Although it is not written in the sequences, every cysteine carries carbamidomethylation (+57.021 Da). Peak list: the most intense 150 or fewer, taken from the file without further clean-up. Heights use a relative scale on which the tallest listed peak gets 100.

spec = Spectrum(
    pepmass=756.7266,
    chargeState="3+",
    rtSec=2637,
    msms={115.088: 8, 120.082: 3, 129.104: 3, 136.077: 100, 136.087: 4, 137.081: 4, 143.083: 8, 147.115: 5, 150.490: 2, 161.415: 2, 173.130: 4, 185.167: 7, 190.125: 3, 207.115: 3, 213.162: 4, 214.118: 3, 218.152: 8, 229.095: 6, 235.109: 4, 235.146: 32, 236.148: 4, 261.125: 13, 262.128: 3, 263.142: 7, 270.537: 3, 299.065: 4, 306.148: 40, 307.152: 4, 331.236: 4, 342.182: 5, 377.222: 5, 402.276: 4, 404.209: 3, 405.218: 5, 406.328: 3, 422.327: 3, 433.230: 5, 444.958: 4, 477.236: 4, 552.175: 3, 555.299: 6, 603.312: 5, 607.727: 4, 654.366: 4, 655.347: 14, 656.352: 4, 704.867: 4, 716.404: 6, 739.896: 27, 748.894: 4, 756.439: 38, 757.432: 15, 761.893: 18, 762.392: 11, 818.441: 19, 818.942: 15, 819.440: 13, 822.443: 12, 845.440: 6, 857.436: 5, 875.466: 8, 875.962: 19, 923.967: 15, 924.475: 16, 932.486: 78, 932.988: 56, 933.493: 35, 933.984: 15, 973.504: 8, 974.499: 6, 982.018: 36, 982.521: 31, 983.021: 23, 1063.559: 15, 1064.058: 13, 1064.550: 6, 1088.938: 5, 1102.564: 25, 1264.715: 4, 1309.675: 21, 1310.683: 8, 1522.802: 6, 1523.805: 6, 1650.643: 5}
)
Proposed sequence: AAYVNNLNVTEEKYQEALAK
Match probability: 0.99
Not ruled out: nothing close
Mods: none
Chemical formula: C100H158N26O34
Intensity explained: 73%
Backbone bonds with an ion: 13 of 19
Taxon: Homo sapiens
Measured neutral mass: 2267.158 Da
Identified fragments:
a2: 115.088
y1-H2O: 129.104
imm. Y: 136.077
imm. Y 13C: 137.081
b2: 143.083
y1: 147.115
int. AY-CO: 207.115
y2: 218.152
int. NN: 229.095
int. AY: 235.109
int. YV-CO: 235.146
int. YV-CO 13C: 236.148
int. YV: 263.142
b3: 306.148
b3 13C: 307.152
y3: 331.236
int. NNL: 342.182
a4: 377.222
y4: 402.276
b4: 405.218
y11²⁺: 655.347
y12²⁺: 704.867
y13²⁺: 761.893
y13²⁺ 13C: 762.392
y14²⁺: 818.441
y14²⁺ 13C: 818.942
y14²⁺ 13C2: 819.440
y7: 822.443
y15²⁺: 875.466
y16-NH3²⁺: 923.967
y16-NH3²⁺ 13C: 924.475
y16²⁺: 932.486
y16²⁺ 13C: 932.988
y16²⁺ 13C2: 933.493
y17-NH3²⁺: 973.504
y17²⁺: 982.018
y17²⁺ 13C: 982.521
y17²⁺ 13C2: 983.021
y18²⁺: 1063.559
y18²⁺ 13C: 1064.058
y18²⁺ 13C2: 1064.550
y11: 1309.675
y11 13C: 1310.683
y13: 1522.802
y13 13C: 1523.805

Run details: The origin of the sample is Homo sapiens. Fragment ions were generated by HCD.